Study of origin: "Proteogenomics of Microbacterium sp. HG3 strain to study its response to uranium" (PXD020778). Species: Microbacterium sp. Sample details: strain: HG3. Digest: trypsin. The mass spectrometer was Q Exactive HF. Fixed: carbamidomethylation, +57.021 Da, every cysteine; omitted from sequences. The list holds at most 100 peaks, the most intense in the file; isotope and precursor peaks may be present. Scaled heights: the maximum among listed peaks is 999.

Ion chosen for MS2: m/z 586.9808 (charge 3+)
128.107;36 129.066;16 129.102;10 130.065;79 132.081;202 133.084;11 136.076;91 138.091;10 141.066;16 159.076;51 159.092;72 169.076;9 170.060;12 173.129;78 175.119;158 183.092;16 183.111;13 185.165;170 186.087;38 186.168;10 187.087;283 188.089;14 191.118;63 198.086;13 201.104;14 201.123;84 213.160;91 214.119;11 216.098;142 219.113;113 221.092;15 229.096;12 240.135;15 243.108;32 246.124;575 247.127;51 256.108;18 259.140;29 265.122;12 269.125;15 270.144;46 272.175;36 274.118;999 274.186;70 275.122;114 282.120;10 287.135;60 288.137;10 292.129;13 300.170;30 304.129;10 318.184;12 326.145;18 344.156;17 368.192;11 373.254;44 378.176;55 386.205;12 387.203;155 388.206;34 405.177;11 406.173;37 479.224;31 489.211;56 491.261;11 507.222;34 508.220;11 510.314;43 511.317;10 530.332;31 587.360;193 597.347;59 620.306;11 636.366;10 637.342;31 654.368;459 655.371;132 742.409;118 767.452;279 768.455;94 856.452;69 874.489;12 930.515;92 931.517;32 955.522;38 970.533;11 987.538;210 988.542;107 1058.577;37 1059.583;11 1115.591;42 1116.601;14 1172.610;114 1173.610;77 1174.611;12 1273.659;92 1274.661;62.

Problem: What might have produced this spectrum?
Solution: {"SWIVTGGAGYIGSHVVR": "99%"}

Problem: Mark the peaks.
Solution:
mz,ion
129.07,GA internal
136.08,immonium Y
141.07,TG-18 internal
159.08,TG internal
159.09,immonium W
173.13,VT-28 internal
175.12,y1
183.11,VT-18 internal
185.17,IV-28 internal
186.09,GGA internal
186.17,IV-28 internal iso1
198.09,TGG-18 internal
201.12,VT internal
213.16,IV internal
216.10,TGG internal
221.09,GY internal
243.11,GGAG internal
246.12,a2
247.13,a2 iso1
256.11,b2-18
272.18,WI-28 internal
274.12,b2
274.19,y2
275.12,b2 iso1
282.12,GSH internal
287.14,TGGA internal
288.14,TGGA internal iso1
292.13,AGY internal
300.17,WI internal
373.25,y3
387.20,b3
388.21,b3 iso1
510.31,y4
511.32,y4 iso1
597.35,y5
637.34,y13^2
654.37,y6
655.37,y6 iso1
767.45,y7
768.46,y7 iso1
930.52,y8
931.52,y8 iso1
987.54,y9
988.54,y9 iso1
1058.58,y10
1059.58,y10 iso1
1115.59,y11
1116.60,y11 iso1
1172.61,y12
1173.61,y12 iso1
1174.61,y12 iso2
1273.66,y13
1274.66,y13 iso1